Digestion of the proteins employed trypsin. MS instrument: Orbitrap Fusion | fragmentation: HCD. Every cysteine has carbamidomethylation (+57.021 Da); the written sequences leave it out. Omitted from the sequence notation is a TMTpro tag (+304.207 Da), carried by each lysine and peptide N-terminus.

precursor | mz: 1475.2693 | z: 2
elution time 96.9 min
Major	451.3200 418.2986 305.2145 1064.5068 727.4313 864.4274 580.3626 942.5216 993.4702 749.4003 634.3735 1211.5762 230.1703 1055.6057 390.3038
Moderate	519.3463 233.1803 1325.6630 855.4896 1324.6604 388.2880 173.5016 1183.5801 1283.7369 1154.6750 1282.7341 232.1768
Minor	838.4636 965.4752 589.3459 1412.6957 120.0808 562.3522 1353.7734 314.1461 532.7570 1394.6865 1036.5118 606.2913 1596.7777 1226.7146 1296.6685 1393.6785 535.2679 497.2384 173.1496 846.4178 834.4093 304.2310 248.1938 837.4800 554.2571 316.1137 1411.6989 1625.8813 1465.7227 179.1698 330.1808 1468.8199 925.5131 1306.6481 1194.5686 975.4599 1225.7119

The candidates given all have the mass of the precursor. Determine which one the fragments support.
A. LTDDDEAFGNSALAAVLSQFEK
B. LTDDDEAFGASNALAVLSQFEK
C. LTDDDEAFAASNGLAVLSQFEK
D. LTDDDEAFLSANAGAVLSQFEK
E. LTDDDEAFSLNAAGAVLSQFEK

Candidate D.

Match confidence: near certain
Ion assignments: 451.32 (y1), 580.36 (y2), 727.43 (y3), 855.49 (y4), 942.52 (y5), 1055.61 (y6), 1154.68 (y7), 1225.71 (y8), 1282.73 (y9), 1353.77 (y10), 1625.88 (y13), 418.30 (b1), 519.35 (b2), 634.37 (b3), 749.40 (b4), 864.43 (b5), 993.47 (b6), 1064.51 (b7), 1211.58 (b8), 1324.66 (b9), 1411.70 (b10), 1596.78 (b12), 562.35 (y2-H2O), 837.48 (y4-H2O), 838.46 (y4-NH3), 846.42 (b5-H2O), 975.46 (b6-H2O), 1306.65 (b9-H2O), 1393.68 (b10-H2O), 390.30 (a1), 965.48 (a6), 1036.51 (a7), 1183.58 (a8), 1296.67 (a9), 314.15 (int ANAG), 316.11 (int DEA), 120.08 (imm F), 305.21 (intact tag), 1283.74 (y9 M+1), 1325.66 (b9 M+1), 1394.69 (b10-H2O M+1)